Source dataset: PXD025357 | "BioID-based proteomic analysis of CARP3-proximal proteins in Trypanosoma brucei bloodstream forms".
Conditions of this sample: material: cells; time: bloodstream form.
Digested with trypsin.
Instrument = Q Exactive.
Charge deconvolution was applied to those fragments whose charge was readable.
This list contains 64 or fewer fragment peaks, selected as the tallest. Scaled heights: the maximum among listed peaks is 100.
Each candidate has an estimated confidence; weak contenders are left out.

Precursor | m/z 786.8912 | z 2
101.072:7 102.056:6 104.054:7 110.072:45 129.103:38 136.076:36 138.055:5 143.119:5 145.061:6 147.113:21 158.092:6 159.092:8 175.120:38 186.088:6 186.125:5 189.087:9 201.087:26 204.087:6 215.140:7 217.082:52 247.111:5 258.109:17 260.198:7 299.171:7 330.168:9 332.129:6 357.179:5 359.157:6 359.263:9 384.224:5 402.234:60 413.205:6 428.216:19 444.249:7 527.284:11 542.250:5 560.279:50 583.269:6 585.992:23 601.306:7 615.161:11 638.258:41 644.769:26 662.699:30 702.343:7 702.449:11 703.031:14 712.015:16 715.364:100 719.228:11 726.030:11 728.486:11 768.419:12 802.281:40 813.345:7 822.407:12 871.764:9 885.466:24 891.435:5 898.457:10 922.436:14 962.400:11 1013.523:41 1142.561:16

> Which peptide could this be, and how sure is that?
SELTEGAVAPSEPTGK
Match confidence: 99%

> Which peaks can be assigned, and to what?
147.11 y1, 402.23 y4, 715.36 y7, 885.47 y9, 1013.52 y11, 1142.56 y12, 217.08 b2, 330.17 b3, 129.10 y1-H2O, 186.13 y2-H2O, 384.22 y4-H2O, 413.21 b4-H2O, 542.25 b5-H2O, 189.09 a2, 258.11 int(EGA), 299.17 int(GAVA), 357.18 int(EGAV), 359.16 int(TEGA), 102.06 immonium E

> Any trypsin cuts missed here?
Missed sites: 0.

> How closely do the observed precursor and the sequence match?
Error 0.0 ppm vs. calculated m/z 786.8912.